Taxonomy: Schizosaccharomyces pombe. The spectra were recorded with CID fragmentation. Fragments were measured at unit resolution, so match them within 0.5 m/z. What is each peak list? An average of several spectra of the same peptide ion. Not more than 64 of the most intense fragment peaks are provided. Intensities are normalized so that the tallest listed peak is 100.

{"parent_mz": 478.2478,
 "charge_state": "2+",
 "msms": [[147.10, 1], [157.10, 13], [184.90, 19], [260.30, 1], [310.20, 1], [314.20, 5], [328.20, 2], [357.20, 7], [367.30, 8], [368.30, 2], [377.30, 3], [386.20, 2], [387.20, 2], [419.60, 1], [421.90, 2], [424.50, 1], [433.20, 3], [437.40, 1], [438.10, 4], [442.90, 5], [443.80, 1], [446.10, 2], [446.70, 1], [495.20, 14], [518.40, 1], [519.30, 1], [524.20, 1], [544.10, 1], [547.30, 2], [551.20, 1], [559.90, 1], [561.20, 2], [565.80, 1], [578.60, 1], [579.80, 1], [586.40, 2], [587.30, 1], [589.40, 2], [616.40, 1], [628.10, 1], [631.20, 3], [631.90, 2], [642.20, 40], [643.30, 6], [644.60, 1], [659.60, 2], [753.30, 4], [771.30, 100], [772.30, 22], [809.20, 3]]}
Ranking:
1. ALEFGAGYK, 99%
Chemical formula: C45H66N10O13 | Theoretical neutral mass: 954.4811 Da | Matched intensity: 84%
Peak assignments: 771.30 y7+ | 642.20 y6+ | 772.30 y7+ isotope | 184.90 b2+ | 495.20 y5+ | 157.10 a2+ | 367.30 y3+ | 643.30 y6+ isotope | 442.90 y8++ | 314.20 b3+ | 753.30 y7-H2O+ | 438.10 y4+ | 377.30 y7-H2O++ | 809.20 b8+ | 433.20 a4+ | 386.20 y7++ | 589.40 b6+ | 561.20 a6+ | 368.30 y3+ isotope